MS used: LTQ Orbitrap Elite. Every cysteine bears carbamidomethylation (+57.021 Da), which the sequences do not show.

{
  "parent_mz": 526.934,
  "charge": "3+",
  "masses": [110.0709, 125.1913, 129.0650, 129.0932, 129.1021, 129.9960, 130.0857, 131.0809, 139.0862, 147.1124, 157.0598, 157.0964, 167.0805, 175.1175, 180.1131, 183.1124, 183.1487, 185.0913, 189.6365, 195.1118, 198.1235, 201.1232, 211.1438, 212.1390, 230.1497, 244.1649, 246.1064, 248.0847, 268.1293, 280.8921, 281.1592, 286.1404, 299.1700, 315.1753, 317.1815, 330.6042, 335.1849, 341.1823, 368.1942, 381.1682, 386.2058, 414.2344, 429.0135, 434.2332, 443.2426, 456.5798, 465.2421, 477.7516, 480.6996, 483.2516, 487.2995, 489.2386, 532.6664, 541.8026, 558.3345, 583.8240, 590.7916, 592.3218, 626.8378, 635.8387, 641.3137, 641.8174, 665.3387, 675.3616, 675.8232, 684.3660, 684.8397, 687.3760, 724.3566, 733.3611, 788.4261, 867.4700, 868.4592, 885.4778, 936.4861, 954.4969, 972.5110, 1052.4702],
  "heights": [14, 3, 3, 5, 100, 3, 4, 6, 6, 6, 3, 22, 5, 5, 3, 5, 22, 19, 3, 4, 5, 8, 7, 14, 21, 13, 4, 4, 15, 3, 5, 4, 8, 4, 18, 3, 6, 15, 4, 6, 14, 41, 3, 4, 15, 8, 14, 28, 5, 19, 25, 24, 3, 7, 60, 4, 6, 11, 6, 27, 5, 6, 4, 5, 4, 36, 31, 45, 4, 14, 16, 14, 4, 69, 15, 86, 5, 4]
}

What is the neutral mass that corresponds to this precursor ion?
By the relation M = (m/z − 1.00728) × 3, M is 1577.780 Da.

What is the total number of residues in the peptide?
Number of residues: 14.

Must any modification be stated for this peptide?
Yes. Mods: phosphorylation on S6.

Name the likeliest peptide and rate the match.
1) IPSTKS[Phospho]PTEASRPK (confidence 99%)

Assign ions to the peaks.
147.1124 is y1 | 244.1649 is y2 | 487.2995 is y4 | 558.3345 is y5 | 687.3760 is y6 | 788.4261 is y7 | 885.4778 is y8 | 443.2426 is y8^2 | 1052.4702 is y9 | 590.7916 is y10^2 | 641.3137 is y11^2 | 733.3611 is y13^2 | 489.2386 is y13^3 | 211.1438 is b2 | 129.1021 is y1-H2O | 130.0857 is y1-NH3 | 335.1849 is y6-H2O^2 | 386.2058 is y7-NH3^2 | 867.4700 is y8-H2O | 868.4592 is y8-NH3 | 434.2332 is y8-H2O^2 | 954.4969 is y9-H3PO4 | 477.7516 is y9-H3PO4^2 | 541.8026 is y10-H3PO4^2 | 592.3218 is y11-H3PO4^2 | 635.8387 is y12-H3PO4^2 | 675.8232 is y12-H2O^2 | 684.3660 is y13-H3PO4^2 | 724.3566 is y13-H2O^2 | 183.1487 is a2 | 157.0964 is int. PS-CO | 167.0805 is int. PS-H2O | 185.0913 is int. PS | 212.1390 is int. TK-H2O | 230.1497 is int. TK | 268.1293 is int. PST-H2O | 286.1404 is int. PST | 299.1700 is int. STK-H2O | 315.1753 is int. ASR | 317.1815 is int. STK | 414.2344 is int. PSTK | 641.8174 is y11^2 iso1